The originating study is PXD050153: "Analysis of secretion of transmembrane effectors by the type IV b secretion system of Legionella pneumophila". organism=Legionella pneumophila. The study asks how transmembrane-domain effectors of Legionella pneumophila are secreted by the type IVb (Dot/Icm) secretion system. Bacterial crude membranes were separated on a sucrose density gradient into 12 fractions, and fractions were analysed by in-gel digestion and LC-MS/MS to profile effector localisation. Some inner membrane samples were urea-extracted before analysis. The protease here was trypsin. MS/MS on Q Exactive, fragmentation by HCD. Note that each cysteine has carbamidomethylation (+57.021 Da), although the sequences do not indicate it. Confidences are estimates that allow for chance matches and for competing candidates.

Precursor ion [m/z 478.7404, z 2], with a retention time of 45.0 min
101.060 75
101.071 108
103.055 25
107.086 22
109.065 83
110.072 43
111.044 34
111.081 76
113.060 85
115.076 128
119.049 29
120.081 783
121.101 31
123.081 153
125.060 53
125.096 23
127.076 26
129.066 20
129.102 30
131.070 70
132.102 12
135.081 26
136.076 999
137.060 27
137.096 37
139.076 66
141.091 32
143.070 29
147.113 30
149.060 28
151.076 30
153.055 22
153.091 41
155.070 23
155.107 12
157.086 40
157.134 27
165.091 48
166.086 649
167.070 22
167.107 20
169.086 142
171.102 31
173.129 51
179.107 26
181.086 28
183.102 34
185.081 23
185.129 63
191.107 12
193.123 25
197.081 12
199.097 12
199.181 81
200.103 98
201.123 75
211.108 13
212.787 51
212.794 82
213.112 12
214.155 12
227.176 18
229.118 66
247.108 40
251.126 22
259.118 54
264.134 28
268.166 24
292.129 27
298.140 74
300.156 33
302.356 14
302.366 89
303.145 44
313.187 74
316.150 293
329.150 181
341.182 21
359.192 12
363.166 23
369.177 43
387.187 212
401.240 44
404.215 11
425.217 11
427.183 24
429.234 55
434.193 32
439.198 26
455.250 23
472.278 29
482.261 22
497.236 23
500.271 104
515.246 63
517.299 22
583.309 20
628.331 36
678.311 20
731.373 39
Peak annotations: {"immonium Q": 101.071, "immonium F": 120.081, "immonium Y": 136.076, "int. LA-CO": 157.134, "y1": 166.086, "a2": 173.129, "int. LA": 185.129, "int. AQ": 200.103, "b2": 201.123, "int. DL": 229.118, "int. QY-CO": 264.134, "int. QY": 292.129, "b3-H2O": 298.140, "int. DLA": 300.156, "int. LAQ": 313.187, "b3": 316.150, "y2": 329.150, "int. AQY": 363.166, "int. SDLA": 387.187, "a4": 401.240, "b4": 429.234, "y3-H2O": 439.198, "a5": 472.278, "b5-H2O": 482.261, "b5": 500.271, "b6": 628.331}
Leading candidate: ISDLAQYF (secure, 98%)
Modified residues: none; Chemical formula: C45H65N9O14; Calculated mass: 955.4651 Da; Precursor mass error: +1.2 ppm; Share of listed intensity explained: 60%; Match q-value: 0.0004; Measured neutral mass: 955.466 Da; Cleavage: one end was not made by the enzyme; Order not fixed by the main ion series: I1-S2